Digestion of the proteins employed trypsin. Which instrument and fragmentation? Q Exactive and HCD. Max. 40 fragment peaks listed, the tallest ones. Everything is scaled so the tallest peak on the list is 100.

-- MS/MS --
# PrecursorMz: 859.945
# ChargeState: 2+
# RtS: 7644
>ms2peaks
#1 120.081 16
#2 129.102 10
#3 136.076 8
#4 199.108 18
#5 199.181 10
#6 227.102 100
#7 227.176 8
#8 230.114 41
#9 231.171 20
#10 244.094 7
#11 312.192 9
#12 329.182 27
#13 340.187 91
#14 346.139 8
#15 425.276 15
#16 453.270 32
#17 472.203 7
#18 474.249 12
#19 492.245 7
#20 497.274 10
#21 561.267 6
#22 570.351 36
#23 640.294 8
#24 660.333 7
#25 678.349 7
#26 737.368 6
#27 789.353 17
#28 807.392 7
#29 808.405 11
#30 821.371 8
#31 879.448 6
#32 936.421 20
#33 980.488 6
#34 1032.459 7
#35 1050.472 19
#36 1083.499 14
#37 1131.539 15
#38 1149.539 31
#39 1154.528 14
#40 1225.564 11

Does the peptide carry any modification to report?
No, none.

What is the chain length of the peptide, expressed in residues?
It has 15 residues.

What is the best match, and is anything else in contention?
TQVYSVEDQVPELIV - 99%

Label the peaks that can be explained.
  340.187 PEL internal
  230.114 b2
  570.351 y5
  453.270 PELI internal
  1149.539 b10
  329.182 b3
  231.171 y2
  1050.472 b9
  1131.539 b10-H2O
  136.076 Imm-Y
  472.203 VEDQ internal
  807.392 b7
  660.333 b6-H2O
  492.245 b4
  1032.459 b9-H2O
  678.349 b6
  561.267 b5-H2O

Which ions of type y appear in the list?
y2 and y5.

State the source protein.
26S proteasome non-ATPase regulatory subunit 13 (NEMVEDRAFT_v1g79078, A7RF73), residues 362 to 376.

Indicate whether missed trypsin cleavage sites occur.
No site was missed.

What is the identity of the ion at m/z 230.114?
m/z 230.114, ion b2, the first 2 residues (TQ), charge 1+.